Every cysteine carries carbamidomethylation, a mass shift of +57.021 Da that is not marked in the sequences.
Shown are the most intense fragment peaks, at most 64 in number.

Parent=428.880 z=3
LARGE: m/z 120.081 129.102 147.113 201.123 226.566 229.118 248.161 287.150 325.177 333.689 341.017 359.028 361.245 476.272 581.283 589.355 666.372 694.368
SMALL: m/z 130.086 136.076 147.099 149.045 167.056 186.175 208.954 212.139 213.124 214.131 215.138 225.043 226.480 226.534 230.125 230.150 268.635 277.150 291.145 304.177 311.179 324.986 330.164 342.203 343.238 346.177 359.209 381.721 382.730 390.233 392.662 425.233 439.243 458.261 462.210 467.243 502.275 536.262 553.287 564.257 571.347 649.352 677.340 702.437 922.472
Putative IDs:
1. GRTEM(ox)LEAFSK	moderate
Peak annotations: 120.081 [imm F]; 129.102 [y1-H2O]; 130.086 [y1-NH3]; 147.113 [y1]; 214.131 [b2]; 291.145 [y5^2]; 536.262 [y9^2]; 564.257 [y5-NH3]; 581.283 [y5]; 677.340 [y6-NH3]; 694.368 [y6]
Likely interfering peptide: FRYNILDLTK (3+, m/z 428.24): 248.161 [y2]; 304.177 [b2]; 361.245 [y3]; 476.272 [y4]; 589.355 [y5]; 702.437 [y6]; 922.472 [b7]

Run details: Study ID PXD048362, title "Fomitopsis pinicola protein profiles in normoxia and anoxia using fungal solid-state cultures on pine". Source organism: Fomitopsis pinicola. Proteins run briefly into SDS-PAGE, excised as a single band, trypsin digested; peptides analysed by LC-MS/MS on an Orbitrap (Q-Exactive HF / Exploris 480). Proteolysis was carried out with trypsin. Which instrument? Orbitrap Exploris 480.